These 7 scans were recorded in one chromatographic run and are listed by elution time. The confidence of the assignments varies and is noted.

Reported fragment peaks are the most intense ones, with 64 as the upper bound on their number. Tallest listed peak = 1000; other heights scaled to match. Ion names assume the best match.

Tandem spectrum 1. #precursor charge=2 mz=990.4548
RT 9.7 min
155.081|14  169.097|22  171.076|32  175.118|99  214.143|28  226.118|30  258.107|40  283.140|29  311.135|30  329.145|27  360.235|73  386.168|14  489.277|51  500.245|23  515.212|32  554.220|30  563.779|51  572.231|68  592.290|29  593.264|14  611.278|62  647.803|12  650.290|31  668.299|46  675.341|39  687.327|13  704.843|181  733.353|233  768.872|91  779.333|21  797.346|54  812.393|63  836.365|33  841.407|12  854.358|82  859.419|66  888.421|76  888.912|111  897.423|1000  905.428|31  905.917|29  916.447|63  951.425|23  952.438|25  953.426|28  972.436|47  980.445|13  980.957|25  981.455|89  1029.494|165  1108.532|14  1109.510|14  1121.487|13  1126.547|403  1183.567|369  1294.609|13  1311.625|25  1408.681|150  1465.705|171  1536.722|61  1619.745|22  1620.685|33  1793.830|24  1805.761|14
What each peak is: 175.118 y(1) | 360.235 y(3) | 489.277 y(4) | 675.341 y(6) | 859.419 y(8) | 916.447 y(9) | 1029.494 y(10) | 1126.547 y(11) | 563.779 y(11)++ | 1183.567 y(12) | 592.290 y(12)++ | 1311.625 y(13) | 1408.681 y(14) | 704.843 y(14)++ | 1465.705 y(15) | 733.353 y(15)++ | 1536.722 y(16) | 768.872 y(16)++ | 812.393 y(17)++ | 1793.830 y(19) | 897.423 y(19)++ | 515.212 b(6) | 572.231 b(7) | 797.346 b(9) | 854.358 b(10) | 951.425 b(11) | 1121.487 b(13) | 1620.685 b(18) | 841.407 y(8)-H2O | 1108.532 y(11)-H2O | 1109.510 y(11)-NH3 | 1294.609 y(13)-NH3 | 647.803 y(13)-NH3++ | 888.421 y(19)-H2O++ | 888.912 y(19)-NH3++ | 953.426 y(20)-NH3++ | 554.220 b(7)-H2O | 779.333 b(9)-H2O | 981.455 parent-H2O++ | 155.081 internal-GP | 171.076 internal-P(ox)G | 226.118 internal-PQ | 258.107 internal-P(ox)GS | 283.140 internal-GPQ | 329.145 internal-P(ox)GSA | 386.168 internal-P(ox)GSAG
Candidates, best first: {"GEP(ox)GSAGPQGPP(ox)GPSGEEGKR": 0.75, "other": 0.25}

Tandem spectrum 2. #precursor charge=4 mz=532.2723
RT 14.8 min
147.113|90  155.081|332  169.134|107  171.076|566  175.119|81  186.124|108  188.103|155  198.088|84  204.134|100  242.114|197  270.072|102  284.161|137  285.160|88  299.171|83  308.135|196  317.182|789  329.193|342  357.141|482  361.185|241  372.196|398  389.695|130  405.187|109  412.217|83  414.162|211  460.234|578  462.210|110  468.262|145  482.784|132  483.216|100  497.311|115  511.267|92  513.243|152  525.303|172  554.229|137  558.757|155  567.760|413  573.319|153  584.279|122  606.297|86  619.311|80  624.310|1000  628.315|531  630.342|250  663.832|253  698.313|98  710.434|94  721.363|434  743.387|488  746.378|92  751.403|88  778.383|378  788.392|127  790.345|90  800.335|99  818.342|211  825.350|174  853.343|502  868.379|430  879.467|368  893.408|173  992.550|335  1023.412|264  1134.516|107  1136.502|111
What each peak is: 147.113 y(1) | 204.134 y(2) | 317.182 y(3) | 511.267 y(5) | 624.310 y(6) | 721.363 y(7) | 361.185 y(7)++ | 778.383 y(8) | 389.695 y(8)++ | 893.408 y(9) | 1134.516 y(12) | 567.760 y(12)++ | 155.081 b(2) | 751.403 b(8) | 879.467 b(10) | 992.550 b(11) | 186.124 y(2)-H2O | 299.171 y(3)-H2O | 558.757 y(12)-H2O++ | 242.114 internal-P(ox)GA | 284.161 internal-P(ox)GL | 308.135 internal-P(ox)GH | 357.141 internal-P(ox)GAD | 405.187 internal-PP(ox)GH | 412.217 internal-P(ox)GLAG | 414.162 internal-P(ox)GADG | 525.303 internal-P(ox)GLAGL
Candidates, best first: {"GPQGKP(ox)GLAGLP(ox)GADGPP(ox)GHP(ox)GK": 0.65, "other": 0.35}

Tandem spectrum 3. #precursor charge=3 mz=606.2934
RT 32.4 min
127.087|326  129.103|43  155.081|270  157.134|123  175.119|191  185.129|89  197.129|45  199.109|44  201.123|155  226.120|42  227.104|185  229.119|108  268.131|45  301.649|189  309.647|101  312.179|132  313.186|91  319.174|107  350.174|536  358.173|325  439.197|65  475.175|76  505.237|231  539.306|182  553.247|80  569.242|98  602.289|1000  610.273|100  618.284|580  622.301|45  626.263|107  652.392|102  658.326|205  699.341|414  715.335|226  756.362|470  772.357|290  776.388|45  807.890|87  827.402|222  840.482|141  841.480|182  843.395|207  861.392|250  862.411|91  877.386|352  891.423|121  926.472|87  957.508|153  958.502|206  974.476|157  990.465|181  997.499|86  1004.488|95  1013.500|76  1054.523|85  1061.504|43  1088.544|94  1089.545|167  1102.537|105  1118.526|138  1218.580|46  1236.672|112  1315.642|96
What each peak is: 175.119 y(1) | 319.174 y(3) | 505.237 y(5) | 602.289 y(6) | 301.649 y(6)++ | 699.341 y(7) | 350.174 y(7)++ | 756.362 y(8) | 827.402 y(9) | 997.499 y(11) | 155.081 b(2) | 268.131 b(3) | 553.247 b(6) | 610.273 b(7) | 877.386 b(10) | 990.465 b(11) | 1061.504 b(12) | 1118.526 b(13) | 127.087 a(2) | 157.134 internal-LA-CO | 185.129 internal-LA | 226.120 internal-AGP
Candidates, best first: {"GPP(ox)GPMGPP(ox)GLAGPPGESGR": 0.50, "GPP(ox)GPM(ox)GPPGLAGPPGESGR": 0.05, "GPP(ox)GP(ox)MGPPGLAGPPGESGR": 0.05, "other": 0.40}
Localization is not certain.

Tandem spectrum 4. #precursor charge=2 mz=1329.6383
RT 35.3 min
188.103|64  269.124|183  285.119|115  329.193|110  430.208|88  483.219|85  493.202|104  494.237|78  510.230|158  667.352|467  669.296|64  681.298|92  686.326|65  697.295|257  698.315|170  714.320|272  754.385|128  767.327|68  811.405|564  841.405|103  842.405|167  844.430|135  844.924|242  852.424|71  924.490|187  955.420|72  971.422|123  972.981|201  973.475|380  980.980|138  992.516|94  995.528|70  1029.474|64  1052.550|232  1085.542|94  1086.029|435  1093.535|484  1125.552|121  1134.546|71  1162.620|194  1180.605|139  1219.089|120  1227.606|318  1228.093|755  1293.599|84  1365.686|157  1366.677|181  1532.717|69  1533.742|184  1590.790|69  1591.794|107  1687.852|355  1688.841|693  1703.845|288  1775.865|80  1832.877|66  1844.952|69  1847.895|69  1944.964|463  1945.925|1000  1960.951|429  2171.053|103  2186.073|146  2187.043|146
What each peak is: 329.193 y(3) | 667.352 y(7) | 754.385 y(8) | 811.405 y(9) | 924.490 y(10) | 995.528 y(11) | 1052.550 y(12) | 1180.605 y(13) | 1365.686 y(15) | 1590.790 y(18) | 1687.852 y(19) | 844.430 y(19)++ | 1944.964 y(22) | 972.981 y(22)++ | 2186.073 y(25) | 1093.535 y(25)++ | 714.320 b(8) | 971.422 b(11) | 1219.089 y(28)-NH3++ | 697.295 b(8)-NH3 | 686.326 a(8) | 269.124 internal-PGN | 285.119 internal-GNP(ox) | 510.230 internal-PGNP(ox)GA | 844.924 y(19)++ isotope | 973.475 y(22)++ isotope | 1591.794 y(18) isotope | 1688.841 y(19) isotope
Candidates, best first: {"GFPGNP(ox)GAP(ox)GSPGPAGQQGAIGSP(ox)GPAGPR": 0.30, "other": 0.70}

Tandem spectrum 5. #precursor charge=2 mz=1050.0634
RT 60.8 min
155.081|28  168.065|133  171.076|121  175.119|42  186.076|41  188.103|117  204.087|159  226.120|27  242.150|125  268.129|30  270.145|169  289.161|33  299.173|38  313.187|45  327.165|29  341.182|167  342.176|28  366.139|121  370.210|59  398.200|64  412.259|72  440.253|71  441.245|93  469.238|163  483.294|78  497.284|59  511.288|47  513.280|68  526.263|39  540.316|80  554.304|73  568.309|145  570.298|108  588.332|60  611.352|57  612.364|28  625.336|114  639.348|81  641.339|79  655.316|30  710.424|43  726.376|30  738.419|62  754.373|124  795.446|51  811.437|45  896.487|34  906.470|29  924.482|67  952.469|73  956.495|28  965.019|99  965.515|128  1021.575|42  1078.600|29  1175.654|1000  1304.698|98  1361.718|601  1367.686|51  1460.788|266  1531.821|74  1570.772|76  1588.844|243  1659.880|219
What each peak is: 175.119 y(1) | 513.280 y(5) | 570.298 y(6) | 641.339 y(7) | 811.437 y(9) | 1021.575 y(11) | 1078.600 y(12) | 1175.654 y(13) | 588.332 y(13)++ | 1304.698 y(14) | 1361.718 y(15) | 1460.788 y(16) | 1531.821 y(17) | 1588.844 y(18) | 1659.880 y(19) | 965.019 y(22)++ | 341.182 b(4) | 440.253 b(5) | 511.288 b(6) | 568.309 b(7) | 639.348 b(8) | 738.419 b(9) | 795.446 b(10) | 924.482 b(11) | 956.495 y(22)-NH3++ | 906.470 b(11)-H2O | 313.187 a(4) | 412.259 a(5) | 483.294 a(6) | 540.316 a(7) | 611.352 a(8) | 710.424 a(9) | 896.487 a(11) | 155.081 internal-PG | 171.076 internal-P(ox)G | 226.120 internal-AGP | 242.150 internal-GIA | 268.129 internal-GPP(ox) | 270.145 internal-P(ox)GV | 299.173 internal-VAGA | 469.238 internal-P(ox)GVAGA | 965.515 y(22)++ isotope
Candidates, best first: {"GLP(ox)GVAGAVGEPGPLGIAGPP(ox)GAR": 0.70, "other": 0.30}

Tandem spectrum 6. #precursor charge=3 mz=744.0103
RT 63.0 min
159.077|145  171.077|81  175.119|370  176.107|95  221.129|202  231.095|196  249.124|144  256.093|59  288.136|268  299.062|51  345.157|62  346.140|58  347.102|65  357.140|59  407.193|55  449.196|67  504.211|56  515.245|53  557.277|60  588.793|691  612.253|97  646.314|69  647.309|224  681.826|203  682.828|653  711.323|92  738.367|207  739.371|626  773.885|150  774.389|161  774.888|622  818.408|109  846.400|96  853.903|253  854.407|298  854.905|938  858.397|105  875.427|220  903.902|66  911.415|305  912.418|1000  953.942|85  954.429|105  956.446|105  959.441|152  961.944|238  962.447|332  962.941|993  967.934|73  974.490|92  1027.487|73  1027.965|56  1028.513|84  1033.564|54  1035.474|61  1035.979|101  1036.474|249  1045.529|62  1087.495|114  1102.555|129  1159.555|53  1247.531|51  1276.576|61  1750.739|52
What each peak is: 175.119 y(1) | 588.793 y(9)++ | 681.826 y(11)++ | 738.367 y(12)++ | 773.885 y(13)++ | 853.903 y(14)++ | 911.415 y(15)++ | 961.944 y(16)++ | 1035.474 y(17)++ | 159.077 b(2) | 407.193 b(4) | 557.277 y(4)-NH3 | 1028.513 y(8)-NH3 | 1159.555 y(9)-NH3 | 288.136 b(3)-H2O | 504.211 b(5)-H2O | 345.157 internal-C(cam)AL | 347.102 internal-DC(cam)A | 774.389 y(13)++ isotope | 774.888 y(13)++ 2nd isotope | 854.407 y(14)++ isotope | 854.905 y(14)++ 2nd isotope | 962.447 y(16)++ isotope | 962.941 y(16)++ 2nd isotope | 1035.979 y(17)++ isotope | 1036.474 y(17)++ 2nd isotope
Candidates, best first: {"GTFTDC(cam)ALAN(deam)MTEQIRQDR picked at isotope +2": 0.85, "other": 0.15}
PTMs: carbamidomethylation on C6 and deamidation on N10; Elemental formula: C90H146N28O34S2; Protein match: Collagen alpha-2(VI) chain (COL6A2, P12110)

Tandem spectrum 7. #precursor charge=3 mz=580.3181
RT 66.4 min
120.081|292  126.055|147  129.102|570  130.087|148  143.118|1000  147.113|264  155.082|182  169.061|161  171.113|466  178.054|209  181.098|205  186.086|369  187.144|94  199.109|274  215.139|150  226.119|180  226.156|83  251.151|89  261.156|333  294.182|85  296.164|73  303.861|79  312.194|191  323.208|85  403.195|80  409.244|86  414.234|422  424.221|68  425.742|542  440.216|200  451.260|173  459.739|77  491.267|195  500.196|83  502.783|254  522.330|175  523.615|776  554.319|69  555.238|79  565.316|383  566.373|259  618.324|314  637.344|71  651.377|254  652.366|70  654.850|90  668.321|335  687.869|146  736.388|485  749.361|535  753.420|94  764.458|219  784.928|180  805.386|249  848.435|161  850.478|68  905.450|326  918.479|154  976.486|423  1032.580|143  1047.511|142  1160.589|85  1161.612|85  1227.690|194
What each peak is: nothing assigned
Candidates, best first: unidentified

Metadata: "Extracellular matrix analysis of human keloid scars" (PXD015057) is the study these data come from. Organism: Homo sapiens. Sample conditions: material: dermis (de-epithelialized skin); extract: 4 M guanidine hydrochloride (integral ECM fraction). The proteins were cleaved with trypsin. Acquisition was done on Q Exactive.